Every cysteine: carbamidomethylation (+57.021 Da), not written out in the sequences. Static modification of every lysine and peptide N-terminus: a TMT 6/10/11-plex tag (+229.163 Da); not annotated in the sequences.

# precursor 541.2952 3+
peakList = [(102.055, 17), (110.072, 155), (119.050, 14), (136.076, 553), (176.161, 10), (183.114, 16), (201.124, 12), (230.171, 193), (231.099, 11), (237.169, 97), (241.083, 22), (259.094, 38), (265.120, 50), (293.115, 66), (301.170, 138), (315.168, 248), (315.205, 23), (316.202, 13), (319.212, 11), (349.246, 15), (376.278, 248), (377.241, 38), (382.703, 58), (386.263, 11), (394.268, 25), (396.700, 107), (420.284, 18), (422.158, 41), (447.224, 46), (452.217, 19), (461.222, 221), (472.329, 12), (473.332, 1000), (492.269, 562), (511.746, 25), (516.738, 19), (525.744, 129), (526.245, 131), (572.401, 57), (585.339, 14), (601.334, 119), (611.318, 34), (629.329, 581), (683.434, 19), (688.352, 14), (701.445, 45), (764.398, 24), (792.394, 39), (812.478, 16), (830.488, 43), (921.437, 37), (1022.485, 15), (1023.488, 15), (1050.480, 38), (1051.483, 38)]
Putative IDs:
1. FDHYEEVPK [near certain]
PTMs: only the fixed ones; Formula: C70[13C]8H114N14[15N]2O21; Calculated monoisotopic mass: 1620.8554 Da; Backbone bonds with an ion: 8 of 8; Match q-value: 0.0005; Protein match: Elongation factor G (fusA, B8G1W3); Location: 671-679; Taxon: Desulfitobacterium hafniense; Measured neutral mass: 1620.864 Da; Termini: one end was not made by the enzyme; Order taken from the database: none
Ion assignments: y(1) 376.278; y(2) 473.332; y(2)++ 237.169; y(3) 572.401; y(4) 701.445; y(5) 830.488; b(1) 377.241; b(2) 492.269; b(3) 629.329; b(3)++ 315.168; b(4) 792.394; b(4)++ 396.700; b(5) 921.437; b(5)++ 461.222; b(6) 1050.480; b(6)++ 525.744; y(4)-H2O 683.434; y(5)-H2O 812.478; b(3)-H2O 611.318; b(5)-H2O++ 452.217; b(6)-H2O++ 516.738; a(1) 349.246; a(3) 601.334; a(4) 764.398; a(6) 1022.485; internal EE-CO 231.099; internal EE-H2O 241.083; internal EE 259.094; internal YE-CO 265.120; internal YE 293.115; internal YEE 422.158; imm. E 102.055; imm. H 110.072; imm. Y 136.076; intact tag 230.171; b(6)++ isotope 526.245; a(6) isotope 1023.488; b(6) isotope 1051.483

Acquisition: Sample source (organism): Desulfitobacterium hafniense DCB-2. The sample: strain: DCB-2; material: cells; extract: OFF-Gel peptide fraction; fraction: 02. The proteins had been digested by trypsin. These are HCD spectra acquired on Orbitrap Fusion Lumos.